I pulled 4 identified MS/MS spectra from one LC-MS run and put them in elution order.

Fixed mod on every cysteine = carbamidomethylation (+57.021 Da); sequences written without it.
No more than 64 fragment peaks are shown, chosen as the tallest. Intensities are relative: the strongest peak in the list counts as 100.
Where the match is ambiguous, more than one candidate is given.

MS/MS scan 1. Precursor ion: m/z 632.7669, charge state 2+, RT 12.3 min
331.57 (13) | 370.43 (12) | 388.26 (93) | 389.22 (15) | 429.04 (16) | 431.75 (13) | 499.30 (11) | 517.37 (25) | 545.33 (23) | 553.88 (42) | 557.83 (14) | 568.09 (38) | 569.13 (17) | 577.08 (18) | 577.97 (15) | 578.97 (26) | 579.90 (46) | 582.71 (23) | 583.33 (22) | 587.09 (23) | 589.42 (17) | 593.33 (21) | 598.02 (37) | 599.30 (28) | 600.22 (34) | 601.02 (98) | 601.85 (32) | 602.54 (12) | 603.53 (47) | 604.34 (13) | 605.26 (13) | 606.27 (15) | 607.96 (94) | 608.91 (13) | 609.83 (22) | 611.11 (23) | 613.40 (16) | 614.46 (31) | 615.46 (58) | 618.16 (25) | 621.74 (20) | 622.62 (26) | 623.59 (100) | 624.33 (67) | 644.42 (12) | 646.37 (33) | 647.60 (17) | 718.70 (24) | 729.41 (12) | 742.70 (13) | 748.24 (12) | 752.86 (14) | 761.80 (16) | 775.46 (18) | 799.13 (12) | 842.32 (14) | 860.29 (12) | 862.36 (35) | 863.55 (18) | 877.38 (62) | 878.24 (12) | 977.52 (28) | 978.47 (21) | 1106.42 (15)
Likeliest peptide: ASEDSEEEPSGK
Confidence in the match: confident
Modifications: none
Precursor error: +7.1 ppm
Bond coverage: 7 of 11
Protein match: MICAL-like protein 2 (MICALL2, Q8IY33)
Taxon: Homo sapiens
Peak identities: 388.26 -> y4, 517.37 -> y5, 646.37 -> y6, 775.46 -> y7, 862.36 -> y8, 431.75 -> y8²⁺, 977.52 -> y9, 1106.42 -> y10, 553.88 -> y10²⁺, 748.24 -> b7, 877.38 -> b8, 499.30 -> y5-H2O, 623.59 -> parent-H2O²⁺, 389.22 -> y4 13C, 863.55 -> y8 13C, 878.24 -> b8 13C, 978.47 -> y9 13C

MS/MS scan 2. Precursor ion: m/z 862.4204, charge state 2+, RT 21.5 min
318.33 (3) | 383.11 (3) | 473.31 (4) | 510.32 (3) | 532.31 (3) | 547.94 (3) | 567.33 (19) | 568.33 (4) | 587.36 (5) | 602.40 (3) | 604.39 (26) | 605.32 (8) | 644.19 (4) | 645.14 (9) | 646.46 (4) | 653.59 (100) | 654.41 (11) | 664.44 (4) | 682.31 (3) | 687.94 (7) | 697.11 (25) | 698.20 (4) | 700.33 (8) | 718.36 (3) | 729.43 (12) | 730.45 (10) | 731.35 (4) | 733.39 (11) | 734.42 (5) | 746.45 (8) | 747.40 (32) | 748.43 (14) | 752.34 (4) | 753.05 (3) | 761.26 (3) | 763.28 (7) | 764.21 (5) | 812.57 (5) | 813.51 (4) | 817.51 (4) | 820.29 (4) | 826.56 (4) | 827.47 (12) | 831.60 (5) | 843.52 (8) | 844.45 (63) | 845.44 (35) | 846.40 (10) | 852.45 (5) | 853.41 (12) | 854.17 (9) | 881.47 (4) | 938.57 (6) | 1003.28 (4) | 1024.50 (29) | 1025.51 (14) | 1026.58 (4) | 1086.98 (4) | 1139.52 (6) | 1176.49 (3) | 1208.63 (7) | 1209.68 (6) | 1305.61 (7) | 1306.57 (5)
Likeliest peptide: TTESPPSPGTTTPGHTR
Confidence in the match: probable
Modifications: none
Precursor error: +5.2 ppm
Bond coverage: 5 of 16
Protein match: Mucin-5B (MUC5B, Q9HC84)
Taxon: Homo sapiens
Peak identities: 567.33 -> y5, 1024.50 -> y10, 1208.63 -> y12, 1305.61 -> y13, 653.59 -> y13²⁺, 697.11 -> y14²⁺, 700.33 -> b7, 852.45 -> y8-H2O, 682.31 -> b7-H2O, 1139.52 -> b12-H2O, 568.33 -> y5 13C, 1025.51 -> y10 13C, 1209.68 -> y12 13C, 1306.57 -> y13 13C

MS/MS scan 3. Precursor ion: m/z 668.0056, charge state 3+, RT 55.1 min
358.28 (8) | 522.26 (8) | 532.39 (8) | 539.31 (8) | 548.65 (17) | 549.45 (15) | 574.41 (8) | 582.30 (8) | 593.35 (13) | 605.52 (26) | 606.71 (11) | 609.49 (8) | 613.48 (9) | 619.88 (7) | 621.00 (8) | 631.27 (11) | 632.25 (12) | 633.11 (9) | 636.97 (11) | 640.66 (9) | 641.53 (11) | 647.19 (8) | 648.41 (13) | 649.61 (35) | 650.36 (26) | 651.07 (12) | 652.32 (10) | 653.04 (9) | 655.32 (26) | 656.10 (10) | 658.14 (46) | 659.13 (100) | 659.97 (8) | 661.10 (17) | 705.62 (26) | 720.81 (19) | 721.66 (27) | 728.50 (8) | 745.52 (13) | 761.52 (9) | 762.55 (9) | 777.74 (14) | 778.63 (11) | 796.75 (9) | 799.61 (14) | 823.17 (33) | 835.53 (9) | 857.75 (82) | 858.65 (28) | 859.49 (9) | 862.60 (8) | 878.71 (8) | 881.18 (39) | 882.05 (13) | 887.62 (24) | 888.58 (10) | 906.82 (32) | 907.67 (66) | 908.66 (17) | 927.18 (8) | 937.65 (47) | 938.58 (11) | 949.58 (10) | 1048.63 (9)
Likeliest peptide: KLYGMPTDFGFCVKPNK
Confidence in the match: confident
Modifications: only the fixed ones
Precursor error: +4.9 ppm
Bond coverage: 7 of 16
Protein match: Growth factor receptor-bound protein 7 (GRB7, Q14451)
Taxon: Homo sapiens
Peak identities: 358.28 -> y3, 745.52 -> y6, 949.58 -> y8, 705.62 -> y12²⁺, 799.61 -> y14²⁺, 881.18 -> y15²⁺, 937.65 -> y16²⁺, 593.35 -> b5, 823.17 -> b14²⁺, 728.50 -> y6-NH3, 862.60 -> b15-H2O²⁺

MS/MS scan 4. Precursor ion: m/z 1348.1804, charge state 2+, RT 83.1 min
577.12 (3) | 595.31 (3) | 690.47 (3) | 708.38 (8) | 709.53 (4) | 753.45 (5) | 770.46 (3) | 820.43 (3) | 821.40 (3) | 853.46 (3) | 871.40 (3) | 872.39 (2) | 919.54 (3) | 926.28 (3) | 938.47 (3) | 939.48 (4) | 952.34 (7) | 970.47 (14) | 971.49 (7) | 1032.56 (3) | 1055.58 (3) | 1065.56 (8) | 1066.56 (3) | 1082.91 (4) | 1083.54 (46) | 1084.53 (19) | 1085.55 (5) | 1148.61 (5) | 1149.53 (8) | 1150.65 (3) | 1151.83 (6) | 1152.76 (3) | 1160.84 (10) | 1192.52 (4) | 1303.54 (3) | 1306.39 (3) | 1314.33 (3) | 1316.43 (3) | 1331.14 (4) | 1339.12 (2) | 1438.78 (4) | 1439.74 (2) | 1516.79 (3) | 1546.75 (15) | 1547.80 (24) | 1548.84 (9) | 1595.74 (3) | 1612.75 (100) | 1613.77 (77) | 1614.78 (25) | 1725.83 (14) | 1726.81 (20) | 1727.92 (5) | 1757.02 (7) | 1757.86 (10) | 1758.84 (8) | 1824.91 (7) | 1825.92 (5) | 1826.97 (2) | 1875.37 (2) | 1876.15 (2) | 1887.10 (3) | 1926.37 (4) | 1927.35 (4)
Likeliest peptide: VFEPCHTVIPPLLFYEGCVFDR
Confidence in the match: probable
Modifications: only the fixed ones
Precursor error: +18.1 ppm
Bond coverage: 7 of 21
Protein match: Mucin-5AC (MUC5AC, P98088)
Taxon: Homo sapiens
Peak identities: 753.45 -> y6, 1192.52 -> y9, 1612.75 -> y13, 1725.83 -> y14, 1824.91 -> y15, 1160.84 -> y19²⁺, 770.46 -> b6, 871.40 -> b7, 970.47 -> b8, 1083.54 -> b9, 1595.74 -> y13-NH3, 853.46 -> b7-H2O, 952.34 -> b8-H2O, 1065.56 -> b9-H2O, 1055.58 -> a9, 1339.12 -> parent-H2O²⁺, 971.49 -> b8 13C, 1066.56 -> b9-H2O 13C, 1084.53 -> b9 13C, 1613.77 -> y13 13C, 1825.92 -> y15 13C

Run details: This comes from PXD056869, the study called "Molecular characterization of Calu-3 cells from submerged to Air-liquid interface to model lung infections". Species of origin: Homo sapiens. Calu-3 lung epithelial cells were grown submerged (non-polarized) or at air-liquid interface (polarized) and profiled by label-free proteomics. The study asks which pathways differ between the two culture conditions and how polarization affects SARS-CoV-2 susceptibility. Conditions of this sample: strain: Calu-3; material: lung epithelial cells. enzyme=trypsin. Fragmentation was carried out by CID, with LTQ Orbitrap Velos as the instrument. Fragment m/z values are accurate only to about 0.5.